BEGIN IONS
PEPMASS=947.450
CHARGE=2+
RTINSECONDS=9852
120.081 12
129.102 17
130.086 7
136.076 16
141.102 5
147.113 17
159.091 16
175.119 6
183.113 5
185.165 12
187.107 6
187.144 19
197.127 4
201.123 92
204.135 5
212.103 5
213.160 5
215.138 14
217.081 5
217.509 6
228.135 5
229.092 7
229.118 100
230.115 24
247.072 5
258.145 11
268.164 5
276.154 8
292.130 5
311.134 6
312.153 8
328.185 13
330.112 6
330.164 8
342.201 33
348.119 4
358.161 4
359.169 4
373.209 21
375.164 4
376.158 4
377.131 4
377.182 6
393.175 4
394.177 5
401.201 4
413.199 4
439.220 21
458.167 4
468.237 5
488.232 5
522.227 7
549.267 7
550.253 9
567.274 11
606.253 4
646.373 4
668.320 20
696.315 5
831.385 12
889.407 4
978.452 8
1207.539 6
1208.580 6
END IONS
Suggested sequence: DLIVDMTQFYTQYEK (prob. 99%)
Formula: C86H128N18O28S | Calculated mass: 1892.8866 Da | Backbone bonds with an ion: 9 of 14 | Protein: Succinate dehydrogenase iron-sulfur subunit (sdhB, B4ESQ8) | Position in protein: 102-116 | Organism: Proteus mirabilis | Neutral mass: 1892.885 Da | Residues the ladder does not order: D1-L2, V4-Q8
Peak annotations:
* 147.11 = y1
* 276.15 = y2
* 439.22 = y3
* 567.27 = y4
* 668.32 = y5
* 831.39 = y6
* 978.45 = y7
* 229.12 = b2
* 342.20 = b3
* 129.10 = y1-H2O
* 130.09 = y1-NH3
* 258.15 = y2-H2O
* 549.27 = y4-H2O
* 550.25 = y4-NH3
* 201.12 = a2
* 185.17 = int. IV-CO
* 213.16 = int. IV
* 247.07 = int. DM
* 292.13 = int. QY
* 328.19 = int. IVD
* 330.11 = int. DMT-H2O
* 348.12 = int. DMT
* 359.17 = int. TQF-H2O
* 375.16 = int. YTQ-H2O
* 377.18 = int. TQF
* 393.18 = int. YTQ
* 120.08 = Imm-F
* 136.08 = Imm-Y
Likely co-fragmented peptide: TLDTLALYLAC[Carbamidomethyl]GIDPEK, 2+, precursor 946.99. Ions: b2 215.14, b3 330.16, y3 373.21, y4 488.23, y8 889.41

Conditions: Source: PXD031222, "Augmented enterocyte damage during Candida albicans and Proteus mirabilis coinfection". Species in the dataset: Candida albicans and Proteus mirabilis HI4320. The digest was prepared with trypsin. MS used: Q Exactive HF.